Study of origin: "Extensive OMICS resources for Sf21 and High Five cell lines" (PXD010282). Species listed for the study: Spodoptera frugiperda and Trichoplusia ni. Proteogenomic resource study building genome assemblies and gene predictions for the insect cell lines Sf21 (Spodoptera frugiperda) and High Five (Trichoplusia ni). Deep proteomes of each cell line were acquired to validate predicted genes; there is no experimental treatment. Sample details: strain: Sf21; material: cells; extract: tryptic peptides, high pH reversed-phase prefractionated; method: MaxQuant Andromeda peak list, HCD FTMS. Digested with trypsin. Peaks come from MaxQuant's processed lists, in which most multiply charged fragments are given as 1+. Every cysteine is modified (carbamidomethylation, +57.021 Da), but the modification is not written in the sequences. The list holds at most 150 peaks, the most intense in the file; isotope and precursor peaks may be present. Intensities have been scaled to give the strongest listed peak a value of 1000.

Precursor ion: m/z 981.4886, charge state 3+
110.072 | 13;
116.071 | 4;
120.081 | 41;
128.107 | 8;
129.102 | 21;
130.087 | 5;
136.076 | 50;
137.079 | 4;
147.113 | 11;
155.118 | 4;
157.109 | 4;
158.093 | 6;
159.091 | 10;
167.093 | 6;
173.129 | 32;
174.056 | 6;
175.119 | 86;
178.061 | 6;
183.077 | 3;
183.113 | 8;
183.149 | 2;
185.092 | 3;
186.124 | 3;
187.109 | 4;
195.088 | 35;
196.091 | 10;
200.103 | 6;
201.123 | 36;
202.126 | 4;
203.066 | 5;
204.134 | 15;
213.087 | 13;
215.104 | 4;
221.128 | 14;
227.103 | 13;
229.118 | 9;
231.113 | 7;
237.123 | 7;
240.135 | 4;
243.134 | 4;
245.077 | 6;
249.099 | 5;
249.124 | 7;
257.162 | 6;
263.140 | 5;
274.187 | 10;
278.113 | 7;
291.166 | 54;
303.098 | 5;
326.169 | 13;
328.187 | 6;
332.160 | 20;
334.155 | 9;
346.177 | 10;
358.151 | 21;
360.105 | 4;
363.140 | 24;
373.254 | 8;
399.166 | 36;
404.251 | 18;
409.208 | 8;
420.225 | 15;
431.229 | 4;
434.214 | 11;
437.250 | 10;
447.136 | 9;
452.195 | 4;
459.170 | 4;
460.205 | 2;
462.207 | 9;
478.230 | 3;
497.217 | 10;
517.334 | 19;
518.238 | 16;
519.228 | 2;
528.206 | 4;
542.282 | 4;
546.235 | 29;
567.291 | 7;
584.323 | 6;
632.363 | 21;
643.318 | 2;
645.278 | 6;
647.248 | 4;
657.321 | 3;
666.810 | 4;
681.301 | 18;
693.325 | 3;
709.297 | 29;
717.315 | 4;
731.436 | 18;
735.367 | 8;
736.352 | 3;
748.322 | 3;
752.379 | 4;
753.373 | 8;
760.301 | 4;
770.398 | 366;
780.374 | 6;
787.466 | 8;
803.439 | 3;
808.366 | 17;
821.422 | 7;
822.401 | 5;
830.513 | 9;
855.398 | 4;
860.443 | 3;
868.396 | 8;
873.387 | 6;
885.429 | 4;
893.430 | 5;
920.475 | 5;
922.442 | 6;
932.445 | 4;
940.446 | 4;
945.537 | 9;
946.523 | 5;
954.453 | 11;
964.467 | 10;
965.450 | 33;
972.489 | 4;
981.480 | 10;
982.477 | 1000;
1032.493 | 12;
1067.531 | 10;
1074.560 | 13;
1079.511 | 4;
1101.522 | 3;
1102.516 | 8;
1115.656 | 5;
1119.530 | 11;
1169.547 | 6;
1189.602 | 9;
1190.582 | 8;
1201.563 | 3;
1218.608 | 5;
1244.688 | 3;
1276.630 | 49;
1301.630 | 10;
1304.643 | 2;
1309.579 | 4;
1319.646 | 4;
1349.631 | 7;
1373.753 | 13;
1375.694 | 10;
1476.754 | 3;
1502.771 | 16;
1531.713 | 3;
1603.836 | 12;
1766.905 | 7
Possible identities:
* VTYNGTEKPEVTFTVSDEDVVDLISGK (prob. 0.99)
Calculated mass: 2941.4444 Da | Error: -0.2 ppm | Share of listed intensity explained: 19% | Backbone bonds with an ion: 19 of 26 | Observed mass: 2941.444 Da
Matched peaks: 147.113 is y1, 204.134 is y2, 291.166 is y3, 404.251 is y4, 517.334 is y5, 632.363 is y6, 731.436 is y7, 945.537 is y9, 1074.560 is y10, 1189.602 is y11, 1276.630 is y12, 1375.694 is y13, 1476.754 is y14, 201.123 is b2, 478.230 is b4, 893.430 is b8, 1119.530 is b10, 1218.608 is b11, 1319.646 is b12, 129.102 is y1-H2O, 130.087 is y1-NH3, 186.124 is y2-H2O, 187.109 is y2-NH3, 183.113 is b2-H2O, 346.177 is b3-H2O, 748.322 is b7-NH3, 972.489 is b9-H2O, 1101.522 is b10-H2O, 1102.516 is b10-NH3, 1201.563 is b11-NH3, 1301.630 is b12-H2O, 173.129 is a2, 326.169 is int(PEV), 328.187 is int(VDL), 360.105 is int(DED), 447.136 is int(SDED), 459.170 is int(DEDV), 120.081 is imm(F), 136.076 is imm(Y), 137.079 is imm(Y)+i, 202.126 is b2+i